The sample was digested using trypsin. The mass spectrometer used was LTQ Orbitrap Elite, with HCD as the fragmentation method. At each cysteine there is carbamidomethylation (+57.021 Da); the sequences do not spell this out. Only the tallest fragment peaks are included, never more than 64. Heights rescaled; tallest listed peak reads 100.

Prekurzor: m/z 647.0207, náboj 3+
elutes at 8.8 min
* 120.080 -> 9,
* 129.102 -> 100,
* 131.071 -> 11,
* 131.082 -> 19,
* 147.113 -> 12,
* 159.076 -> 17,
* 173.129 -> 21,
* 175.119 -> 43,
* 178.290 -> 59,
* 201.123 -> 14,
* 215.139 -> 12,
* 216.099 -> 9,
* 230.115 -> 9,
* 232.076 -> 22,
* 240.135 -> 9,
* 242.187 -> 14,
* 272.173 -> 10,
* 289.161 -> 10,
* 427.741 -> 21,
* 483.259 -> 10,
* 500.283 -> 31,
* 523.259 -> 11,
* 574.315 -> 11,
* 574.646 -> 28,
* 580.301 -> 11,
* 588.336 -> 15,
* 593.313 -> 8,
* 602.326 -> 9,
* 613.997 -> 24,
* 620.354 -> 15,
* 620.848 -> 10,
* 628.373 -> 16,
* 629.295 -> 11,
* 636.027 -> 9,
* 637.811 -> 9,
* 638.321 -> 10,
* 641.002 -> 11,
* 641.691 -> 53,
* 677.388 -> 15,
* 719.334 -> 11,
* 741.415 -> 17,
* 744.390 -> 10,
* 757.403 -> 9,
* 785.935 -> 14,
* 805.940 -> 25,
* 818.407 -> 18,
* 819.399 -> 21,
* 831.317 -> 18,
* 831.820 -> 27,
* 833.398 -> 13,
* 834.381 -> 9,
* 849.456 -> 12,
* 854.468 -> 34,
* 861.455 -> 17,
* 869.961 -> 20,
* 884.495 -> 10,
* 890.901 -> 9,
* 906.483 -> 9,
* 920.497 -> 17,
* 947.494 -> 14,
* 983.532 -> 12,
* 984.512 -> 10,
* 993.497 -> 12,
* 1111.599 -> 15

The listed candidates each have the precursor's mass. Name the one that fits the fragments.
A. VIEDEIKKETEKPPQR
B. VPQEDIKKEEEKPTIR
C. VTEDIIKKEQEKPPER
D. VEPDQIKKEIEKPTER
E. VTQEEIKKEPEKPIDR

VTQEEIKKEPEKPIDR, candidate E. For the b and y ions, the match counts are 6 for A, 2 for B, 4 for C, 2 for D and 13 for E.

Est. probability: 99%
Identified fragments:
175.12 → y1
500.28 → y4
628.37 → y5
854.47 → y7
427.74 → y7^2
983.53 → y8
1111.60 → y9
620.35 → y10^2
741.42 → y12^2
805.94 → y13^2
869.96 → y14^2
920.50 → y15^2
614.00 → y15^3
201.12 → b2
483.26 → y4-NH3
861.46 → y14-NH3^2
173.13 → a2